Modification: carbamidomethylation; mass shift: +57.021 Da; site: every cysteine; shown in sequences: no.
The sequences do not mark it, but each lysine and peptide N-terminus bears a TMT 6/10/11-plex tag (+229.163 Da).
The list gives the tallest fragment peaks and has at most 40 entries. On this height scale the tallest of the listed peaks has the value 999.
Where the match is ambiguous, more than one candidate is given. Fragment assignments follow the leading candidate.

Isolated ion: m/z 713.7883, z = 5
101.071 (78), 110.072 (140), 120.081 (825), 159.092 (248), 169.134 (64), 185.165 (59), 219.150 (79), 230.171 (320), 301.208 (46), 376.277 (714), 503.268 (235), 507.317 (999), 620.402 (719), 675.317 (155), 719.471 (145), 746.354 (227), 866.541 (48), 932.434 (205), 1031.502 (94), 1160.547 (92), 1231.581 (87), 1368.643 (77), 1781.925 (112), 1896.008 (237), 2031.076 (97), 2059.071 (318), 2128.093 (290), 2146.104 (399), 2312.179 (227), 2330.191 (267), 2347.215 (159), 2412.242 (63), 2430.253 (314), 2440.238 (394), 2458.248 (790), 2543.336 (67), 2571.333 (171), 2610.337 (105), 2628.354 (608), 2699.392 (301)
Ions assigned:
376.277 → y1
507.317 → y2
620.402 → y3
719.471 → y4
866.541 → y5
301.208 → b1
503.268 → b3
675.317 → b5
746.354 → b6
932.434 → b7
1031.502 → b8
1160.547 → b9
1231.581 → b10
1368.643 → b11
1896.008 → b14
2059.071 → b15
2146.104 → b16
2330.191 → b18
2458.248 → b19
2571.333 → b20
2628.354 → b21
2699.392 → b22
2128.093 → b16-H2O
2312.179 → b18-H2O
2440.238 → b19-H2O
2610.337 → b21-H2O
2031.076 → a15
2430.253 → a19
2543.336 → a20
101.071 → imm Q
110.072 → imm H
120.081 → imm F
159.092 → imm W
230.171 → cleaved tag
Rank 1: ASN[+0.9840]GDAWVEAHGKLYSPSQIGAFVLMK
Assignment confidence: near certain
Alternatives: none close
Theoretical neutral mass: 3563.9055 Da | Explained intensity: 95% | Cleavages seen: 21 of 26 | From protein: Stress-70 protein, mitochondrial (HSPA9, P38646) | Organism: Homo sapiens | Order not shown by the fragments: S2-N3, G4-D5, G12-L14, P17-S18

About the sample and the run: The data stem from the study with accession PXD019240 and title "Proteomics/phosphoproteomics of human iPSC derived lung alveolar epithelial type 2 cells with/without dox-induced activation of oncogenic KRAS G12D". The analysed material came from Homo sapiens. Experimental condition: strain: iPSC line with NKX2-1 GFP and SFTPC tdTomato reporters; material: iPSC-derived alveolar epithelial type 2 cells; genotype: doxycycline-inducible KRAS G12D in AAVS1; extract: whole proteome; tmt mix: doxycycline vs vehicle. Proteins were subjected to digestion with trypsin. Data were collected on Q Exactive HF-X. Fragments with a clear isotope pattern were recalculated as singly charged ions.